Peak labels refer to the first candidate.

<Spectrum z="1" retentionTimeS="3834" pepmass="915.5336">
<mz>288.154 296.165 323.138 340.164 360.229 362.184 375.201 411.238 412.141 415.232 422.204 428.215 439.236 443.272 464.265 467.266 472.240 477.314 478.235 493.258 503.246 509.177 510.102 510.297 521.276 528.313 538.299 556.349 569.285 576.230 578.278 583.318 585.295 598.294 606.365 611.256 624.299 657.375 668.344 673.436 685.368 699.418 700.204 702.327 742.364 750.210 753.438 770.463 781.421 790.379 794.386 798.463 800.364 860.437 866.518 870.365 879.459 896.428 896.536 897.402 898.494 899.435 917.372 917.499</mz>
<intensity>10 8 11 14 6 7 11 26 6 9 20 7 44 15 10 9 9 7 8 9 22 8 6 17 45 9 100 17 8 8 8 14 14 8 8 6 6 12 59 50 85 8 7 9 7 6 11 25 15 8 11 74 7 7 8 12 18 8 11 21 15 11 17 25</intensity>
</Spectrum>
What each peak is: b4-NH3 323.14, b4 340.16, y3-H2O 360.23, a5 411.24, b5-NH3 422.20, b5 439.24, int PVVF 443.27, y4 477.31, b6-NH3 521.28, b6 538.30, int PVVFI 556.35, a7 657.38, b7-NH3 668.34, y6 673.44, b7 685.37, y7-NH3 770.46, b8-NH3 781.42, b8 798.46, parent-NH3 898.49
Best candidate: AGNPVVFIV - 99%
Calculated mass: 914.5226 Da | Share of listed intensity explained: 58% | Measured neutral mass: 914.526 Da | Order not fixed by the main ion series: A1-N3

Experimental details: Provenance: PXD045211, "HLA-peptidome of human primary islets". Sampled organism(s): Homo sapiens. The sample: material: pancreatic islets; clinical group: non-diabetic donor; treatment: none (untreated); extract: HLA class I-bound peptides (W6/32 immunoprecipitation). Prep note: protease digestion skipped. Source instrument: timsTOF SCP.